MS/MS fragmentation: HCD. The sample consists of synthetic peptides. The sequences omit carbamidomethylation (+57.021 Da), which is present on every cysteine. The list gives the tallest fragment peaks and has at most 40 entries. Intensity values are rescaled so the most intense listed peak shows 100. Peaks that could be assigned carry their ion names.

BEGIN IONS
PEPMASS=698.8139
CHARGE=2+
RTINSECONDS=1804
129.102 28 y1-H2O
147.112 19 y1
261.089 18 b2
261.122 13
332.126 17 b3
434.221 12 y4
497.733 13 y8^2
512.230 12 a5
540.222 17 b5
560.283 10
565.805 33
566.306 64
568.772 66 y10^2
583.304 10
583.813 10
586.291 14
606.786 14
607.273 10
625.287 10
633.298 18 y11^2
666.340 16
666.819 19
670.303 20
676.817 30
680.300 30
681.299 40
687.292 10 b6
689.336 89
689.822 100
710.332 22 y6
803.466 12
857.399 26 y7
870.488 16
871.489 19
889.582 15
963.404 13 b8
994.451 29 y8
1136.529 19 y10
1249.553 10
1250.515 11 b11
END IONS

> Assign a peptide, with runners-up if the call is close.
MEAAHFFEGTEK 99%

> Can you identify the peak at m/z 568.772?
m/z 568.772 is labelled y10^2, which refers to the last 10 residues (AAHFFEGTEK), charge 2+.

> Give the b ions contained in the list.
b2, b3, b5, b6, b8 and b11.

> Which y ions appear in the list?
y1, y4, y6, y7, y8, y10 and y11.